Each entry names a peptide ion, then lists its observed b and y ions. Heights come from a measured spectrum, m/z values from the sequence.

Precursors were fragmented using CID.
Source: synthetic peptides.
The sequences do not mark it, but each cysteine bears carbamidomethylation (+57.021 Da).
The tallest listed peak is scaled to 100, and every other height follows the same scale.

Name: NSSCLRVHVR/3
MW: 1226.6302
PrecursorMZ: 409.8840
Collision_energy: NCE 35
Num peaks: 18
175.119 7 y1
202.082 14 b2
206.127 1 y3(2+)
274.187 2 y2
289.114 2 b3
333.712 7 y5(2+)
359.669 3 b6(2+)
390.254 59 y6(2+)
411.246 1 y3
449.145 2 b4
470.269 35 y7(2+)
477.732 2 b8(2+)
510.315 3 y4
513.785 100 y8(2+)
527.267 3 b9(2+)
557.301 48 y9(2+)
718.330 1 b6
817.398 1 b7

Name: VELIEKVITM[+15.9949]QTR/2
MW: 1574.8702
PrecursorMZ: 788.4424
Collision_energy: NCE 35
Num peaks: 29
229.118 7 b2
276.167 6 y2
342.202 27 b3
383.200 2 y6(2+)
404.225 9 y3
406.250 2 b7(2+)
432.734 1 y7(2+)
455.286 13 b4
496.781 6 y8(2+)
513.316 3 b9(2+)
551.261 19 y4
584.329 27 b5
617.845 10 y10(2+)
652.308 54 y5
674.387 64 y11(2+)
701.387 31 b12(2+)
712.424 18 b6
765.392 100 y6
811.492 38 b7
864.461 73 y7
924.576 26 b8
992.556 41 y8
1025.624 8 b9
1121.598 39 y9
1172.660 2 b10
1234.682 7 y10
1300.718 3 b11
1347.766 2 y11
1401.766 24 b12

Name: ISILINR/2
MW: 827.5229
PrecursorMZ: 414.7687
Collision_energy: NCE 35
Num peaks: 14
175.119 2 y1
201.123 38 b2
258.169 1 y4(2+)
289.162 18 y2
314.207 40 b3
314.711 40 y5(2+)
358.227 1 y6(2+)
402.246 73 y3
427.292 19 b4
515.330 83 y4
540.376 6 b5
628.414 100 y5
654.419 1 b6
715.446 29 y6

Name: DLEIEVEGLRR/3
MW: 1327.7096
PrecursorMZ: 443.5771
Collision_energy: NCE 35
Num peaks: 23
166.114 1 y2(2+)
175.119 1 y1
222.656 1 y3(2+)
229.118 25 b2
251.166 1 y4(2+)
315.688 2 y5(2+)
331.220 1 y2
358.161 11 b3
365.222 6 y6(2+)
429.743 27 y7(2+)
471.245 3 b4
486.285 100 y8(2+)
501.326 1 y4
600.288 1 b5
607.349 1 y10(2+)
630.368 1 y5
699.356 1 b6
729.437 1 y6
828.399 1 b7
858.479 1 y7
885.420 1 b8
971.563 1 y8
998.504 1 b9

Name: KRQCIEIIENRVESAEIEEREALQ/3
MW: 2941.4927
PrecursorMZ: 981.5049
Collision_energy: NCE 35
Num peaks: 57
285.203 2 b2
287.150 1 b4(2+)
331.198 1 y3
373.196 2 y6(2+)
408.213 3 b6(2+)
413.262 1 b3
460.240 2 y4
464.755 2 b7(2+)
494.259 2 y8(2+)
521.297 1 b8(2+)
573.293 1 b4
585.819 2 b9(2+)
594.299 2 y10(2+)
616.341 20 y5
686.377 4 b5
702.336 1 y12(2+)
720.891 9 b11(2+)
745.384 32 y6
751.870 2 y13(2+)
770.425 6 b12(2+)
815.419 22 b6
829.921 4 y14(2+)
834.946 46 b13(2+)
874.427 12 y7
878.462 22 b14(2+)
886.942 100 y15(2+)
913.981 8 b15(2+)
928.503 17 b7
951.464 27 y16(2+)
987.511 7 y8
1008.006 3 y17(2+)
1035.044 6 b17(2+)
1041.587 6 b8
1064.548 31 y18(2+)
1099.565 75 b18(2+)
1116.553 8 y9
1129.069 8 y19(2+)
1164.087 28 b19(2+)
1170.630 45 b9
1185.611 5 y20(2+)
1187.590 9 y10
1265.626 11 y21(2+)
1274.622 30 y11
1284.673 5 b10
1306.658 4 b21(2+)
1329.656 18 y22(2+)
1342.177 2 b22(2+)
1398.719 7 b23(2+)
1403.665 9 y12
1407.706 3 y23(2+)
1440.774 1 b11
1502.733 9 y13
1539.842 1 b12
1658.834 1 y14
1668.885 1 b13
1755.917 1 b14
1772.877 1 y15

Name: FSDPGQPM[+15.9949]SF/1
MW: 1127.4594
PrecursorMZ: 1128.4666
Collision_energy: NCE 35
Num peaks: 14
350.135 1 b3
400.154 1 y3
447.187 1 b4
497.206 81 y4
504.209 1 b5
625.265 2 y5
632.267 49 b6
682.286 1 y6
729.320 3 b7
779.339 100 y7
876.356 15 b8
894.366 27 y8
963.388 20 b9
981.398 1 y9

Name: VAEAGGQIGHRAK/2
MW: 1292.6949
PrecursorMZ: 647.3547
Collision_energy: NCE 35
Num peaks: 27
218.150 2 y2
300.155 4 b3
374.251 17 y3
428.214 5 b5
433.751 5 y8(2+)
460.733 1 b10(2+)
462.262 6 y9(2+)
485.235 4 b6
497.781 35 y10(2+)
511.310 27 y4
538.783 17 b11(2+)
562.302 42 y11(2+)
568.331 100 y5
574.302 26 b12(2+)
597.821 33 y12(2+)
613.294 19 b7
681.415 31 y6
726.378 14 b8
783.400 3 b9
809.474 10 y7
866.495 15 y8
920.458 15 b10
923.517 30 y9
994.554 18 y10
1076.560 12 b11
1123.597 5 y11
1147.597 6 b12

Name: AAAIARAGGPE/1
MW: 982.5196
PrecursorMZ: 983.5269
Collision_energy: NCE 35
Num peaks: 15
302.135 1 y3
327.203 11 b4
359.156 2 y4
398.240 10 b5
430.193 6 y5
554.341 100 b6
586.294 21 y6
625.378 27 b7
657.331 20 y7
682.399 26 b8
739.421 67 b9
770.416 21 y8
836.474 87 b10
841.453 36 y9
912.490 9 y10